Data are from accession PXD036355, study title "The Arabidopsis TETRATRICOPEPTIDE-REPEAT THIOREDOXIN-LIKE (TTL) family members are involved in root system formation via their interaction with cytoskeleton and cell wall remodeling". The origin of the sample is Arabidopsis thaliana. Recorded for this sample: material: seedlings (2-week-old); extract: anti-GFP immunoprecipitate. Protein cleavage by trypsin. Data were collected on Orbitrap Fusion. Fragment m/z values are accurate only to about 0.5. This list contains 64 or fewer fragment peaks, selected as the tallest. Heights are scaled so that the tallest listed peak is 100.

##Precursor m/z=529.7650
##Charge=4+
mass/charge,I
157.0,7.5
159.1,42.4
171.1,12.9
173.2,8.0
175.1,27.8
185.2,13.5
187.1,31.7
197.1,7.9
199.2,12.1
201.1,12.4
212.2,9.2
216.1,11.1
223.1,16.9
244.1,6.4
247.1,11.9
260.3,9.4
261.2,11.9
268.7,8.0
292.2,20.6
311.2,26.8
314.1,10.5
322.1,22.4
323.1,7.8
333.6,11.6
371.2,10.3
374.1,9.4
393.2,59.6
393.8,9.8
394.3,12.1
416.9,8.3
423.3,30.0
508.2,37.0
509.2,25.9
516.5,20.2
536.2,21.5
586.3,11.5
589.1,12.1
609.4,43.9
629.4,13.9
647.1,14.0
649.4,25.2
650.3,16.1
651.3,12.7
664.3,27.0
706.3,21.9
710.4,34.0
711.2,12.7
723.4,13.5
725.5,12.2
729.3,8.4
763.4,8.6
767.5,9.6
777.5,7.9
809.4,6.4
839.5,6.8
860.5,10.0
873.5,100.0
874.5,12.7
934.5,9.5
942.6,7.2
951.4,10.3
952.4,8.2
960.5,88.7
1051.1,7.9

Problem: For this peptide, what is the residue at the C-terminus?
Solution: It is arginine (R).

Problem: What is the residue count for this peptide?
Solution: Length: 17 residues.

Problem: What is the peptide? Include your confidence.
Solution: YKEDIQLM(ox)KDLNTDAFR
Match confidence: 99%
Could also be: none

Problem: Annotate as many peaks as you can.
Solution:
175.1: y(1)+
197.1: y(3)++
268.7: b(4)++
292.2: b(2)+
322.1: y(2)+
393.2: y(3)+
508.2: y(4)+
536.2: b(4)+
609.4: y(5)+
649.4: b(5)+
706.3: y(6)-NH3+
723.4: y(6)+
777.5: b(6)+
839.5: y(14)-H2O++
873.5: b(7)-NH3+
874.5: b(7)-NH3+ isotope
934.5: y(8)-NH3+
951.4: y(8)+

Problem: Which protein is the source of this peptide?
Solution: Beta-D-glucopyranosyl abscisate beta-glucosidase (BGLU18, Q9SE50), residues 99 to 115 (other genes whose proteins hold it: 1).

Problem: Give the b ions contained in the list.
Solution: b2, b4, b5 and b6.

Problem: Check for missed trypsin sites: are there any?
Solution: The enzyme failed to cut after K2 and K9, giving a count of 2.